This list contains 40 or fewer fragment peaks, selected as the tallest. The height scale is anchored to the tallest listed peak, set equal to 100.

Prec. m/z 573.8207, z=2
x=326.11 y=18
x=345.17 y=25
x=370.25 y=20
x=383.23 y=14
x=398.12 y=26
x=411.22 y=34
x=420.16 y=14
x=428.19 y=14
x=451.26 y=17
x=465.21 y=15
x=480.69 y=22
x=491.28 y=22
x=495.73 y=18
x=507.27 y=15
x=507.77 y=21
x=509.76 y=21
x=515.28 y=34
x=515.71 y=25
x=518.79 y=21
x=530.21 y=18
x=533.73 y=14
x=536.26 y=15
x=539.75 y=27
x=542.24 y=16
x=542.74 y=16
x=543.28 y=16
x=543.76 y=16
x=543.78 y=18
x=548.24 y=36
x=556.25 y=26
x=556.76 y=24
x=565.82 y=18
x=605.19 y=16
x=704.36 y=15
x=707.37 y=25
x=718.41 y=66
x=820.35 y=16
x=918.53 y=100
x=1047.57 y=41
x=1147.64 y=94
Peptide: VESILNKTDK
Est. probability: 90%
Modifications: none | Chemical formula: C49H87N13O18 | Monoisotopic mass: 1145.6292 Da | Share of listed intensity explained: 33% | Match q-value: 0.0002 | From protein: ABC transporter, periplasmic substrate-binding protein (BruAb1_1026, Q57DA8) | Residues: 227-236 | Stretches of unproven order: S3-I4, L5-N6, K7-K10
Ion assignments: y3-H2O+ (345.17), b4-H2O+ (411.22), y8-NH3++ (451.26), y4+ (491.28), y9-H2O++ (515.28), y6+ (718.41), y8+ (918.53), y9+ (1047.57)

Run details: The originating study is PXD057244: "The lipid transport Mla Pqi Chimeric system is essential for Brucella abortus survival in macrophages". The specimen is from Brucella abortus. Sample details: material: cell lysate; extract: Strep-tag affinity pull-down of MpcA (MagStrep XT beads). Proteins were cut into peptides with trypsin. For these measurements the instrument was timsTOF Pro.